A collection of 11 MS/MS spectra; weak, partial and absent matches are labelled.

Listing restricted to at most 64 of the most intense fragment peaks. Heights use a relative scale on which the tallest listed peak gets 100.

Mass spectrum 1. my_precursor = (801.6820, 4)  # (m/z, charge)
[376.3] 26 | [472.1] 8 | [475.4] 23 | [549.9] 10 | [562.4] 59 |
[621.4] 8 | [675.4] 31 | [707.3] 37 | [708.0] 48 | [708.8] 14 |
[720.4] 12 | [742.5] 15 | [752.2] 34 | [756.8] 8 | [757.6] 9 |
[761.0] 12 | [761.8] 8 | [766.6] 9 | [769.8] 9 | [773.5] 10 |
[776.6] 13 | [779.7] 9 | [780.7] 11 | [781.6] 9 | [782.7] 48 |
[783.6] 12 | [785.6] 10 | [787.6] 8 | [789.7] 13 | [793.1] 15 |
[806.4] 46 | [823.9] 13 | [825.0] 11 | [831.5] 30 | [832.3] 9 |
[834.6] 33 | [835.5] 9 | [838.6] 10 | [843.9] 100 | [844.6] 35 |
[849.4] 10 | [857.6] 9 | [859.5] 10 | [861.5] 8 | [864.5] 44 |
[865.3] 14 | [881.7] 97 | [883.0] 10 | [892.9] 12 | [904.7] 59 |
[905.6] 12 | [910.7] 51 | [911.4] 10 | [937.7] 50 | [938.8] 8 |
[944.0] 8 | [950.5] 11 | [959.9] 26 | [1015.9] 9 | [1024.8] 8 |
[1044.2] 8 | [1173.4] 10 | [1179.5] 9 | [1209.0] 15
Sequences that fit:
1. (tmt)-SPTIGFNNLDEAHVDRYADALLSVK(tmt) (prob. 80%)
2. something unlisted (prob. 20%)
Explained peaks: 376.3 [y1], 475.4 [y2], 562.4 [y3], 675.4 [y4], 1173.4 [b19++], 782.7 [b19+++], 806.4 [b20+++], 843.9 [b21+++], 881.7 [b22+++], 910.7 [b23+++], 859.5 [y6 or y21+++]

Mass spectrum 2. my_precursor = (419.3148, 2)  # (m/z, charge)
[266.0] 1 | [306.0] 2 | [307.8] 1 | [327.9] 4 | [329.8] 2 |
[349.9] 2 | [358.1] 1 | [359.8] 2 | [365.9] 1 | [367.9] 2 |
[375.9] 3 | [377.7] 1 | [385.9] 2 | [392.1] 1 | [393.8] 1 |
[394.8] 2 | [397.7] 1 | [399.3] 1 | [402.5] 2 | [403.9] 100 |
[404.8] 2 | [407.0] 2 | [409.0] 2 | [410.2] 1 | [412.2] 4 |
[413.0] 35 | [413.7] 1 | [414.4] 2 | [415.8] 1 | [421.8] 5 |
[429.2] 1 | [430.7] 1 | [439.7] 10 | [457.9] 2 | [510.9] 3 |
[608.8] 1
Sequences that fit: unassigned

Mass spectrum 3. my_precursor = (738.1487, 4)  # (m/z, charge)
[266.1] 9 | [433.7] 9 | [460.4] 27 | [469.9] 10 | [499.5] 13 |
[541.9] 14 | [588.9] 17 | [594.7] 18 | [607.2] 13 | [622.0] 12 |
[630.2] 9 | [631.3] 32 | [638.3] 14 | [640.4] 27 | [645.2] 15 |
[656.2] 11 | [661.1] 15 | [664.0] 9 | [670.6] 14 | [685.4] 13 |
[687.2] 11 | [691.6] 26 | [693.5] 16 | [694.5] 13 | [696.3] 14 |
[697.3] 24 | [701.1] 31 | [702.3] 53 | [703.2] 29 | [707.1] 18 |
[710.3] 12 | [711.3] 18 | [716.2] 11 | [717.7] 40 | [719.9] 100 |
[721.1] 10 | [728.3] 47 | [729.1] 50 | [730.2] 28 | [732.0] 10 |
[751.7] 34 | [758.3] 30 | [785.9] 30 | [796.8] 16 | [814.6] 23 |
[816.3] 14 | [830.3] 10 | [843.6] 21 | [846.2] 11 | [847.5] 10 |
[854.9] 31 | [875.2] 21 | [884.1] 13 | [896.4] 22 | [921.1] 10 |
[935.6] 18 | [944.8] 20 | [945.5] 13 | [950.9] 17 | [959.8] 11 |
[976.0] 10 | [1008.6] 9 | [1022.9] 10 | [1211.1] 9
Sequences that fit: no peptide assigned

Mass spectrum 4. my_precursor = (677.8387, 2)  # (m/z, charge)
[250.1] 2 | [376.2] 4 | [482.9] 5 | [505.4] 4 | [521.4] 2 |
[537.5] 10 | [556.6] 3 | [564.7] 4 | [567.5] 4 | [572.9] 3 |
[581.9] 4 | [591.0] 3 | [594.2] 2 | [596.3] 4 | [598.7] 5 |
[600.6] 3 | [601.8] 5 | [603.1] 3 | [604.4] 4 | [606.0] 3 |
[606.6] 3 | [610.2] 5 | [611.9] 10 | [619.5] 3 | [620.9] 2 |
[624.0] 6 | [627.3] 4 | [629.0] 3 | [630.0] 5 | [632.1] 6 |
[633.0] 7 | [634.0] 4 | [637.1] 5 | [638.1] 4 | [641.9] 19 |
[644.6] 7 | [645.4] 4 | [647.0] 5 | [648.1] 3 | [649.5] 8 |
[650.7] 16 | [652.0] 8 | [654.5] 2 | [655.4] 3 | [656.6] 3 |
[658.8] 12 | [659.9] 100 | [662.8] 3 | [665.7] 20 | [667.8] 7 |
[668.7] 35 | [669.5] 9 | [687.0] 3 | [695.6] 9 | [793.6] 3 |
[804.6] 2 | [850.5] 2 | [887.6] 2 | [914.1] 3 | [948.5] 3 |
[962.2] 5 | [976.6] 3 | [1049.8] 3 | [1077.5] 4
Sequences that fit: unidentified

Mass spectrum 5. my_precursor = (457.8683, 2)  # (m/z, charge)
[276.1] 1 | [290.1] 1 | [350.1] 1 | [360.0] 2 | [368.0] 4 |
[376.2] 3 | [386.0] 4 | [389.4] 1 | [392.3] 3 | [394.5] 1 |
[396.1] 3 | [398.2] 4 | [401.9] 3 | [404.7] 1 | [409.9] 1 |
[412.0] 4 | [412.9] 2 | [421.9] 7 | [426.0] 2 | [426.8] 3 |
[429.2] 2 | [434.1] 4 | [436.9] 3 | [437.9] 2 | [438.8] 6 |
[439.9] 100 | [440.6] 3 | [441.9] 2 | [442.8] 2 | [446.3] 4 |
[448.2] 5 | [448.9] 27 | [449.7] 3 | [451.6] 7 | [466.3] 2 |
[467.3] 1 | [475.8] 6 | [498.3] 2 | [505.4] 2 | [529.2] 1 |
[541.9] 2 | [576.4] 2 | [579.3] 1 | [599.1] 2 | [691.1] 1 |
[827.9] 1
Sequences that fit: unidentified

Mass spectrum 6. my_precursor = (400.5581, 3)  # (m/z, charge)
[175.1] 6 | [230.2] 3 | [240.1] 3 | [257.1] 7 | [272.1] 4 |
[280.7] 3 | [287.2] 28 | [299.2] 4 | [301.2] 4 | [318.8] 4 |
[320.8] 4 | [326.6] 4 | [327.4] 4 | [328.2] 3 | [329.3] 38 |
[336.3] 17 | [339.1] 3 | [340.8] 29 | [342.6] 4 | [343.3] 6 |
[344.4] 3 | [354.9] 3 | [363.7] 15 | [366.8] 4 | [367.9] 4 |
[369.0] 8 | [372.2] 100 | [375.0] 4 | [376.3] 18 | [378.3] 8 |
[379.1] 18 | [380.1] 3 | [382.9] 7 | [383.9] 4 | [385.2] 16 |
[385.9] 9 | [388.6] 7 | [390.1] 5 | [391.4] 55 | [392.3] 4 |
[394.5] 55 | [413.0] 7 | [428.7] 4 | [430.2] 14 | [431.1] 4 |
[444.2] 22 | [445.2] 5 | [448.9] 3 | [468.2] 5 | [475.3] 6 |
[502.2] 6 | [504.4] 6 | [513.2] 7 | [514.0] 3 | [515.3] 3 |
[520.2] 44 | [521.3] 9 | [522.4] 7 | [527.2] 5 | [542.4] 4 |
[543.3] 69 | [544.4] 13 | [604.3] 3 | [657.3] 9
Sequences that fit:
1. (tmt)-TIVHESER (prob. 65%)
2. something unlisted (prob. 35%)
Explained peaks: 175.1 [y1], 520.2 [y4], 657.3 [y5], 329.3 [y5++], 379.1 [y6++], 444.2 [b2], 543.3 [b3], 340.8 [b4++], 287.2 [y2-NH3], 515.3 [a3], 394.5 [parent-H2O+++], 445.2 [b2 M+1], 521.3 [y4 M+1], 544.4 [b3 M+1]

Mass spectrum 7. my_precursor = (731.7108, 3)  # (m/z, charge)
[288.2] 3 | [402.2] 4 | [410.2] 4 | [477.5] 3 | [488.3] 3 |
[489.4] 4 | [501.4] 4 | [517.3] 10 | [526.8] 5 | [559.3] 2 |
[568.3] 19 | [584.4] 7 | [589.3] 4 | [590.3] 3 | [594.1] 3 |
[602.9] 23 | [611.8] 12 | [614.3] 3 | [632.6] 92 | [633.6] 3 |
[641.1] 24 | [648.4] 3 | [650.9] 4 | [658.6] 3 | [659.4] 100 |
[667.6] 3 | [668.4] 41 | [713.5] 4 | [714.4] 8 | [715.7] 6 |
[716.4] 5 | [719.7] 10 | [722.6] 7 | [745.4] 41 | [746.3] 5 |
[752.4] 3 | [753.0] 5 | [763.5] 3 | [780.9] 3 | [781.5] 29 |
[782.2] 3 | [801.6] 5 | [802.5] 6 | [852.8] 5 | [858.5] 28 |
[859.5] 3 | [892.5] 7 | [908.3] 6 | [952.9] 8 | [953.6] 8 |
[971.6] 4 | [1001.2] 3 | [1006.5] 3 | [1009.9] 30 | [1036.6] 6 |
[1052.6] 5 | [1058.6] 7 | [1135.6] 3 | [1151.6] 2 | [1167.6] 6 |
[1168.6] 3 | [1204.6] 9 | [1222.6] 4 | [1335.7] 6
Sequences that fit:
1. (tmt)-QAEHYLSEFQRSEALR (prob. 90%)
Molecular formula: C93[13C]4H150N27[15N]O30; Error: -3.3 ppm; Cleavages seen: 6 of 15; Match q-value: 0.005; Protein match: Centrosomal protein 128 (Cep128, A0A8I6A8E4)
Explained peaks: 488.3 [y4], 1006.5 [y8], 1135.6 [y9], 568.3 [y9++], 1222.6 [y10], 611.8 [y10++], 1335.7 [y11], 858.5 [b5], 971.6 [b6], 1058.6 [b7], 1009.9 [b15++], 713.5 [y6-H2O], 714.4 [y6-NH3], 1204.6 [y10-H2O], 602.9 [y10-H2O++], 953.6 [b14++ or b6-H2O]

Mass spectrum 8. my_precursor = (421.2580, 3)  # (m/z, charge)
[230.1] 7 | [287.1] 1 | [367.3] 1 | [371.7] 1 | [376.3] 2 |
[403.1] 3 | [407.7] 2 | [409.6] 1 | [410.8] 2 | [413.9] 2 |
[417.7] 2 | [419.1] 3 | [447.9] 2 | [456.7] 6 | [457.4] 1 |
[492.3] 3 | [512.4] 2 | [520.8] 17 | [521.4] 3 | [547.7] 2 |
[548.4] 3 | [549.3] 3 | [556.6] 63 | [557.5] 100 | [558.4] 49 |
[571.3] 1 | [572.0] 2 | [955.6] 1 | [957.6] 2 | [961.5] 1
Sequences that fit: unidentified

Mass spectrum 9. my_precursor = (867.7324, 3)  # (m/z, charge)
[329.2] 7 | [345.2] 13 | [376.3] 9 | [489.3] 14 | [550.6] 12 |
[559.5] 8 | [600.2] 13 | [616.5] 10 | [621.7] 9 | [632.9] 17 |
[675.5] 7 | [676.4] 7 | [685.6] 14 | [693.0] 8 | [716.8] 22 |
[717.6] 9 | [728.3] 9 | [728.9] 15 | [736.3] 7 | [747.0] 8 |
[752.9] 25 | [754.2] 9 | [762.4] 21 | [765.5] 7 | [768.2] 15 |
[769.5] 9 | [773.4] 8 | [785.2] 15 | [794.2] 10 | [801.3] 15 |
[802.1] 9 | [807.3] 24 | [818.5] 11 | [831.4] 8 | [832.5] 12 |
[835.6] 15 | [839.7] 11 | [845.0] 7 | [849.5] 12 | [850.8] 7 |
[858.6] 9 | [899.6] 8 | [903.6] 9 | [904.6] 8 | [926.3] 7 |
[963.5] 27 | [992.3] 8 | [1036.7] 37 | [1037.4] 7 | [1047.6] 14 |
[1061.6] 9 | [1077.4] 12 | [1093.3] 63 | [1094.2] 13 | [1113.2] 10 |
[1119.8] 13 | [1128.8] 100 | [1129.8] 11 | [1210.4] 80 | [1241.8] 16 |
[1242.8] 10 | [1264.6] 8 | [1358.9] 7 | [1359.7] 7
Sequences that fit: unidentified

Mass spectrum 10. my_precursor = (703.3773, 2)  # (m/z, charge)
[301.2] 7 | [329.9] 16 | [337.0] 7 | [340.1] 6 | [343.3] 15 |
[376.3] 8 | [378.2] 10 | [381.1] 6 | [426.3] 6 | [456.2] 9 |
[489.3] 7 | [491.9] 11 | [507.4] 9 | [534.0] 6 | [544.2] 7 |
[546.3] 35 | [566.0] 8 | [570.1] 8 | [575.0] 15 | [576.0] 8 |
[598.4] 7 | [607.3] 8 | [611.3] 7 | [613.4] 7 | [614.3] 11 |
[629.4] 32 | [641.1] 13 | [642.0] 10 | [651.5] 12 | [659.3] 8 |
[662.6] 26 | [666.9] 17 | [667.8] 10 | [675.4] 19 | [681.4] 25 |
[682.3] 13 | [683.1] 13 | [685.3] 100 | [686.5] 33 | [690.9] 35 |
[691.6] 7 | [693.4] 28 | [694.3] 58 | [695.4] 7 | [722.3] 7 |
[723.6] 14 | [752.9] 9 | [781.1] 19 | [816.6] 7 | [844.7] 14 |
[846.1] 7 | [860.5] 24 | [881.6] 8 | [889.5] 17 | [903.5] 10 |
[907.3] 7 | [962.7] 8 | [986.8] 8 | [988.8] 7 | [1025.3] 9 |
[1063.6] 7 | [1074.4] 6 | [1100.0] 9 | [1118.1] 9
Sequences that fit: unknown

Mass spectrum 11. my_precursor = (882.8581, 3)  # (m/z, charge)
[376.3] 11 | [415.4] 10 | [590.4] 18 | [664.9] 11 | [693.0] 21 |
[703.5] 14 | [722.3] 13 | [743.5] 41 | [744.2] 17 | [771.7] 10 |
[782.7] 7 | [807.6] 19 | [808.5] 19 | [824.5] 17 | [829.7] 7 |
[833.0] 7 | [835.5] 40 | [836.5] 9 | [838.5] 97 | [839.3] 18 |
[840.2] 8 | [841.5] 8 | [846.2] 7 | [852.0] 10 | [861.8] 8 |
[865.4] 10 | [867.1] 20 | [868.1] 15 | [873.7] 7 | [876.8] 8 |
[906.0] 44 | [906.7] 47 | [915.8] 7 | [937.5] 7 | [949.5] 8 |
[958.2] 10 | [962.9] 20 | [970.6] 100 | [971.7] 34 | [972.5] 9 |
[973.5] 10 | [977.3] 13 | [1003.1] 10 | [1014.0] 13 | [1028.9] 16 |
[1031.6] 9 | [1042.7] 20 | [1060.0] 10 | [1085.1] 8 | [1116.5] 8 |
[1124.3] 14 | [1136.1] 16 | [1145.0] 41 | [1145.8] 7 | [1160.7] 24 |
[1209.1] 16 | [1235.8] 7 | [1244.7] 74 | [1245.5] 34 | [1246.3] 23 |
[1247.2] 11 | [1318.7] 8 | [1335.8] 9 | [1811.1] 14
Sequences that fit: unassigned

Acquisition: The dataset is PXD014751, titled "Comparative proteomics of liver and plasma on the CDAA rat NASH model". This one is from Rattus norvegicus. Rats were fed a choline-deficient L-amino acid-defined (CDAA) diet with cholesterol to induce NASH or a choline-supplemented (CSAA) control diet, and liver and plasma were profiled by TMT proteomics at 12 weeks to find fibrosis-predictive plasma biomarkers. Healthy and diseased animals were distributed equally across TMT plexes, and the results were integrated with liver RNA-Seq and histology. The sample: strain: Han Wistar (RjHan:WI); time: 12 weeks on diet; diet: CDAA and CSAA animals mixed in one TMT plex. The proteins underwent trypsin digestion. Fragmentation: CID; instrument: Orbitrap Fusion Lumos. The fragment scans are low resolution (about ±0.5 m/z).